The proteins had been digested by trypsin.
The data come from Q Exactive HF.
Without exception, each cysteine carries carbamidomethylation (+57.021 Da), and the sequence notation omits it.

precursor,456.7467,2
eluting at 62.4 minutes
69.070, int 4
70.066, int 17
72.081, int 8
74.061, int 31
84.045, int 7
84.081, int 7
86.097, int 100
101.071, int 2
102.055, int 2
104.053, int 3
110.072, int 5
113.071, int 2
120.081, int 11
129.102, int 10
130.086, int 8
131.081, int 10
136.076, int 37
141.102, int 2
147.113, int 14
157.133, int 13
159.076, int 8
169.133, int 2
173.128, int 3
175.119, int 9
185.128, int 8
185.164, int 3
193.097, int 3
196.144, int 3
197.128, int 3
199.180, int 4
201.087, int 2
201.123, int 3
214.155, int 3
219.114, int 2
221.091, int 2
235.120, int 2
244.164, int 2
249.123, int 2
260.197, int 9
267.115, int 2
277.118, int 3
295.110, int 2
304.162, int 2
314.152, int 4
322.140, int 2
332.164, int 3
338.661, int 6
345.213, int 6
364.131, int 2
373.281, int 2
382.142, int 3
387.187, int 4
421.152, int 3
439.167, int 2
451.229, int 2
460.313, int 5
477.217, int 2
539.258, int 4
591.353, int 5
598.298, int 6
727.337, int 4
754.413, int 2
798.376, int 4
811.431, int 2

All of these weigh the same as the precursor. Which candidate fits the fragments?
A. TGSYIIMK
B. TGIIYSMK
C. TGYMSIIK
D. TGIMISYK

Select C (TGYMSIIK).

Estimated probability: 0.99
Peak identities:
mz,ion
86.097,imm L/I
136.076,imm Y
74.061,a1
147.113,y1
129.102,y1-H2O
131.081,a2
260.197,y2
159.076,b2
130.086,y1-NH3
84.081,imm K-NH3
460.313,y4
591.353,y5
314.152,int(MSI-H2O)
201.123,int(SI)
104.053,imm M
332.164,int(MSI)
193.097,int(GY-CO)
382.142,int(YMS)
173.128,int(SI-CO)
364.131,int(YMS-H2O)
811.431,y7
439.167,int(GYMS)
267.115,int(YM-CO)
221.091,int(GY)
322.140,b3
754.413,y6
295.110,int(YM)
373.281,y3